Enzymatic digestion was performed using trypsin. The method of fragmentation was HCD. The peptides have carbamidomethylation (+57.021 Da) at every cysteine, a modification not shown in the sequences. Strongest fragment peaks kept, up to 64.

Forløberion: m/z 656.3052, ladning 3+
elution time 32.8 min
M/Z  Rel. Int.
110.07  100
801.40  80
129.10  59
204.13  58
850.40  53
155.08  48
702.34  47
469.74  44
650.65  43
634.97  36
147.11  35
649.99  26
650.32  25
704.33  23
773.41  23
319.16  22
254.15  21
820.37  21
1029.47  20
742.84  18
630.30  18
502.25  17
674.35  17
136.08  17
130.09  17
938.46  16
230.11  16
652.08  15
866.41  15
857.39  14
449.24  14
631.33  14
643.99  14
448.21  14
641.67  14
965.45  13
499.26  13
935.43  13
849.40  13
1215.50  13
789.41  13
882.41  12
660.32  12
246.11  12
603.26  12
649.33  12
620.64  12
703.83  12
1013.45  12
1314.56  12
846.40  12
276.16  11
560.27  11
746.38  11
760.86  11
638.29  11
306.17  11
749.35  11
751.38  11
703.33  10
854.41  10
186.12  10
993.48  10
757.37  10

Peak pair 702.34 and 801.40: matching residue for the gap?
The gap equals 99.06 and corresponds to valine (V), which has a residue mass of 99.07.

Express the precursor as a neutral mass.
1965.894 Da = 3 × (m/z − 1.00728).

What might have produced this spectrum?
RGQTCVVHYTGM[Oxidation]LEDGK
Assignment confidence: 0.99

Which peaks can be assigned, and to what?
y1+ 147.11 | y2+ 204.13 | y3+ 319.16 | y4+ 448.21 | y8+ 866.41 | y9+ 1029.47 | b5+ 603.26 | b6+ 702.34 | b7+ 801.40 | b8+ 938.46 | b8++ 469.74 | b11++ 630.30 | b12++ 703.83 | b15++ 882.41 | y1-H2O+ 129.10 | y1-NH3+ 130.09 | y2-H2O+ 186.12 | a6+ 674.35 | a7+ 773.41 | parent-H2O+++ 650.32 | Imm-H 110.07 | Imm-Y 136.08 | parent-H2O+++ M+1 650.65

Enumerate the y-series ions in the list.
y1, y2, y3, y4, y8 and y9.

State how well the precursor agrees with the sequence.
Calculated m/z 656.3085 implies an error of -5.0 ppm.

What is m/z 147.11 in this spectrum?
At m/z 147.11 the ion is y1+, which denotes the last residue (K), charge 1+.